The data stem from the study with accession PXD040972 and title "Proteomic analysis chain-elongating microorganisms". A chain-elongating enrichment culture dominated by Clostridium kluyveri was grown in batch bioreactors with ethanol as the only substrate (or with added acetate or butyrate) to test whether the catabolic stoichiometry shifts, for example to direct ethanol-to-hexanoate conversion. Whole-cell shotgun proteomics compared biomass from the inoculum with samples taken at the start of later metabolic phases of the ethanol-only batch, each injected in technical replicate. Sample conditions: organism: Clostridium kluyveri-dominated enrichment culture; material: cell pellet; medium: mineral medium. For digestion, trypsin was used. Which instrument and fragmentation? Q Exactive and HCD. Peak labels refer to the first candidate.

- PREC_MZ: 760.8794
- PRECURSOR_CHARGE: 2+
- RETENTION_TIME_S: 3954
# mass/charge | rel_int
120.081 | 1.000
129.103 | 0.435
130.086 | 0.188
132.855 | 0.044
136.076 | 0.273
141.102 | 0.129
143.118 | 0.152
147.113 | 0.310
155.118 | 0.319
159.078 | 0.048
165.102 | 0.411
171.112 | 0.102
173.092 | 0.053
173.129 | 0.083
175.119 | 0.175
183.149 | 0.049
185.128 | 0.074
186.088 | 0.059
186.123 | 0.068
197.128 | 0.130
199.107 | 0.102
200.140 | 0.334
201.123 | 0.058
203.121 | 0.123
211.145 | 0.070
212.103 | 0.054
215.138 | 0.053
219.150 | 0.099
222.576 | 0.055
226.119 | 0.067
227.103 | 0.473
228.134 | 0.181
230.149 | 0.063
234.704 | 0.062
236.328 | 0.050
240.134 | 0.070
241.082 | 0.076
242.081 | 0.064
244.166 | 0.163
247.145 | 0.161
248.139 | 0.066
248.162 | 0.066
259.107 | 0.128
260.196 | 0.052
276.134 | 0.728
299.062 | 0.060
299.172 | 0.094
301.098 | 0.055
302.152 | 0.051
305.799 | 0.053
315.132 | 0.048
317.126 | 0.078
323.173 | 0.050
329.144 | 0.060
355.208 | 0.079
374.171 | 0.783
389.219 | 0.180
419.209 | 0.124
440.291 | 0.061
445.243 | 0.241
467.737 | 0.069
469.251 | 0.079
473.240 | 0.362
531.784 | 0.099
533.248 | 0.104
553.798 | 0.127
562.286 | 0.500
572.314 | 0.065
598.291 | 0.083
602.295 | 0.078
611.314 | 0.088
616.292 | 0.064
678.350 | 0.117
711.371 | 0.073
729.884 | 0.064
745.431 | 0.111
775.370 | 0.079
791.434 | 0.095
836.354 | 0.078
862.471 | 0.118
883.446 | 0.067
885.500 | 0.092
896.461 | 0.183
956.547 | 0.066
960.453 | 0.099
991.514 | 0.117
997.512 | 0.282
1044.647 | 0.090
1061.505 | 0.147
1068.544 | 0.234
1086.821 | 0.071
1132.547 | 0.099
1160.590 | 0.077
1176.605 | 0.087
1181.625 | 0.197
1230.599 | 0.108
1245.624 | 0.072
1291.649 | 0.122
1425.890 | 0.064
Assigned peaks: imm. F = 120.08, y1 = 175.12, a2 = 248.14, b2-NH3 = 259.11, b2 = 276.13, internal-GQL = 299.17, y3-CH4SO = 355.21, b3 = 389.22, y3 = 419.21, y4-CH4SO = 469.25, y4 = 533.25, y5-CH4SO = 598.29, y12-H2O++ = 678.35, y6 = 775.37, y8-CH4SO = 896.46, y8 = 960.45, y9-CH4SO = 997.51, y9 = 1061.51, y10-CH4SO = 1068.54, y10 = 1132.55, y11-CH4SO = 1181.63, y11 = 1245.62
Peptide candidates:
* FQLATGQLENPM[Oxidation]R | 99%
Theoretical neutral mass: 1519.7453 Da; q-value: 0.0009; Neutral mass: 1519.744 Da